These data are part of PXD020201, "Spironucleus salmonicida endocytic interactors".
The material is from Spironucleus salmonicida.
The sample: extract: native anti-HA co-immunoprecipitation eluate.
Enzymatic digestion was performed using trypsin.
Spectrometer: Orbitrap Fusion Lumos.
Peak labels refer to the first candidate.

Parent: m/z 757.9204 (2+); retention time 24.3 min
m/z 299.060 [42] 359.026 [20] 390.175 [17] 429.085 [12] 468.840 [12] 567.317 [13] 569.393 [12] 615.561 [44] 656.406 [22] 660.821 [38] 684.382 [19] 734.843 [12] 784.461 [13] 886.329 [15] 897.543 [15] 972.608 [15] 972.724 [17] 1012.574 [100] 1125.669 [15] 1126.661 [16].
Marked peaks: b_3 (390.175); y_7 (656.406); y_13++ (684.382); y_8 (784.461); y_9 (897.543); y_10 (1012.574)
Likeliest peptide: FNQIDLQGIGKGPK
Certainty: high, 90%
Theoretical neutral mass: 1513.8253 Da
Explained intensity: 40%
Cleavages seen: 6 of 13
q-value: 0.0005